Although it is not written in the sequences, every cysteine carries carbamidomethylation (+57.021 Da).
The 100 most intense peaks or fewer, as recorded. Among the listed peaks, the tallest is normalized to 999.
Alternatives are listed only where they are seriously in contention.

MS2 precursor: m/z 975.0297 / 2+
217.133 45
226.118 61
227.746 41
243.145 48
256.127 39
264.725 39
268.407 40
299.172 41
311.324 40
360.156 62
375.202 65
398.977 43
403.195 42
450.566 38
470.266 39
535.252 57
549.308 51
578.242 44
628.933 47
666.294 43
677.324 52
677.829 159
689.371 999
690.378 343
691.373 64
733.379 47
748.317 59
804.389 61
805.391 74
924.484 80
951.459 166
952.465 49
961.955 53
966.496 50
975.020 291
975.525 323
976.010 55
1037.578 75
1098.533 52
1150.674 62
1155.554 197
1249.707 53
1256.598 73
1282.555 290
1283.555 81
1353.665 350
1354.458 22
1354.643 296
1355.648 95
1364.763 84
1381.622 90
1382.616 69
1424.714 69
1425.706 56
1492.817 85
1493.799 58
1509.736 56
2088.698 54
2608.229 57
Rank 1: DVNKQDVLLFIDNIFR
P(correct): 0.90
Other possibilities: -
Molecular formula: C89H141N23O26
Monoisotopic mass: 1948.0418 Da
Error: +1.6 ppm
Backbone bonds with an ion: 7 of 15
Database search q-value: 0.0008
From protein: ATP synthase subunit beta, chloroplastic (atpB, A0T0D2)
Species: Phaeodactylum tricornutum
Interpreted peaks:
1492.817 → y12
1364.763 → y11
924.484 → y7
1037.578 → y8
1150.674 → y9
1249.707 → y10
549.308 → y4
966.496 → precursor-NH3 2+

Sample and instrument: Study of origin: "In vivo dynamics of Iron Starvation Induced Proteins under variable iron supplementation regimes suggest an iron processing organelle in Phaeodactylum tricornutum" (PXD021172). The sample under study is from Phaeodactylum tricornutum. Experimental condition: material: cells. The protease used was trypsin. Measured on Q Exactive Plus.